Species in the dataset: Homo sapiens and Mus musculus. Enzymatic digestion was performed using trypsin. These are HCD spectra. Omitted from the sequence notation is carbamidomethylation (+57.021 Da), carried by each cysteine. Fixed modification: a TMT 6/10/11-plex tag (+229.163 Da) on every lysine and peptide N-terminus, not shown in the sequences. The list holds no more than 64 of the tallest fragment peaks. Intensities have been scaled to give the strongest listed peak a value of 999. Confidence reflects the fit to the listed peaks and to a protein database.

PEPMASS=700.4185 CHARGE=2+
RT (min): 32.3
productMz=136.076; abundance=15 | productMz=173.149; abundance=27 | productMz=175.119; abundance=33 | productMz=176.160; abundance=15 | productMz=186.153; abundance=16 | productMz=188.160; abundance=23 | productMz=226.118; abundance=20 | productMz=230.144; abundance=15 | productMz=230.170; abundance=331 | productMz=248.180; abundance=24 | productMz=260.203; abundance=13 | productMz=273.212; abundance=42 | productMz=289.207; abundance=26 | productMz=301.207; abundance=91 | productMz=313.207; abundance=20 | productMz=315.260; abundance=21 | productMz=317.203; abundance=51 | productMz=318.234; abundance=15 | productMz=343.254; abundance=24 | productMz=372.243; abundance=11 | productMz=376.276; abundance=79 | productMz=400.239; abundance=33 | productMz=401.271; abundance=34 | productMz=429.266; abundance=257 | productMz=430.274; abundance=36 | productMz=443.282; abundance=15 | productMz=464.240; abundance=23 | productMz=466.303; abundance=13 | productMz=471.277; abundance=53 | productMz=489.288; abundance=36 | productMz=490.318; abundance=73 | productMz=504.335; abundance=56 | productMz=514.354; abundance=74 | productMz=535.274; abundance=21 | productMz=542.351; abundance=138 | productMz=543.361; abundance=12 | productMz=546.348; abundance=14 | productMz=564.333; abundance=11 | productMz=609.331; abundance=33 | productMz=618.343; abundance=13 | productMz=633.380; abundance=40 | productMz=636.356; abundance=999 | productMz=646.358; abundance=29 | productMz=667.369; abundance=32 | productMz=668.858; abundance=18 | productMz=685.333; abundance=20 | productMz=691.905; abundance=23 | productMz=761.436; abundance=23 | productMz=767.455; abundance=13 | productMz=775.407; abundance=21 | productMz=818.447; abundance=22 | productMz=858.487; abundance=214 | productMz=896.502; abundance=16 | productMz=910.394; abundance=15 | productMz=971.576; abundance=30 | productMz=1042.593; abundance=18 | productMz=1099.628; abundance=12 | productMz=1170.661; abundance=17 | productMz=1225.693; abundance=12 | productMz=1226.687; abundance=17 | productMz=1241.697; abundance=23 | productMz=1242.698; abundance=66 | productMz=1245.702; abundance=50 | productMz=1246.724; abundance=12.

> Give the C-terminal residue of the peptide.
Lysine (K)

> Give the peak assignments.
376.28 y1 +K, 504.34 y2 +Q, 633.38 y3 +E, 761.44 y4 +Q, 858.49 y5 +P, 971.58 y6 +L, 1099.63 y7 +Q, 301.21 b1 +A, 429.27 b2 +Q, 542.35 b3 +L, 767.46 b5 +PQ, 896.50 b6 +E, 273.21 a1, 401.27 a2, 514.35 a3, 691.91 precursor-NH3^2+, 230.17 cleaved tag

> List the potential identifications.
AQLPQEQK
Chance of being right: 99%